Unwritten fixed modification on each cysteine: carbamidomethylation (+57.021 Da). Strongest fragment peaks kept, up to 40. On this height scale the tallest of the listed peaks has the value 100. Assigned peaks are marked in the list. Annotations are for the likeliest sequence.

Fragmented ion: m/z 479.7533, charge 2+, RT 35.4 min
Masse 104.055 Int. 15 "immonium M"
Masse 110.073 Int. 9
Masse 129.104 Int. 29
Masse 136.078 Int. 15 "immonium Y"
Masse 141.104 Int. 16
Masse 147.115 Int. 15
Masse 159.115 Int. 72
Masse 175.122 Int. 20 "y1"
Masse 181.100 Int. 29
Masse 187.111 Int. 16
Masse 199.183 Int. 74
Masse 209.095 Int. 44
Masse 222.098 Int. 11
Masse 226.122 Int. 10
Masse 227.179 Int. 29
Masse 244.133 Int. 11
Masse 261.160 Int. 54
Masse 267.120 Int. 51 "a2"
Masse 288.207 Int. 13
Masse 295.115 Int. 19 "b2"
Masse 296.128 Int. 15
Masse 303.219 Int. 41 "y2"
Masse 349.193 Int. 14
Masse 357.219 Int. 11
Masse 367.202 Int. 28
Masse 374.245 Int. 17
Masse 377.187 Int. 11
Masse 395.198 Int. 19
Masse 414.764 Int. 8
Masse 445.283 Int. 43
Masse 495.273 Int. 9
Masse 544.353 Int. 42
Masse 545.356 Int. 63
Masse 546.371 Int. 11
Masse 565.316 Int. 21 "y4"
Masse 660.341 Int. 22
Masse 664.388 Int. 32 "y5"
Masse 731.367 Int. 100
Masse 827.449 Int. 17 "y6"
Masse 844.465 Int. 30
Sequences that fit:
- MYVFDKR, probability 0.99
PTMs: none; Formula: C44H67N11O11S; Monoisotopic mass: 957.4742 Da; Mass error: +18.6 ppm; Residues whose order the peaks leave open: F4-D5

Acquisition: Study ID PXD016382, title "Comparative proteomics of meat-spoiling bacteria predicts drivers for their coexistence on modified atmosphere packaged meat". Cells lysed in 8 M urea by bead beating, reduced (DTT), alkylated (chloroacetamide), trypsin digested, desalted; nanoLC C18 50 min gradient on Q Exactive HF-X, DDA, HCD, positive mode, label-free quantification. Conditions of this sample: material: bacterial cells; medium: meat simulation medium; time: exponential growth phase. Peptides were generated by digestion with trypsin. Data were collected with HCD fragmentation on Q Exactive HF-X.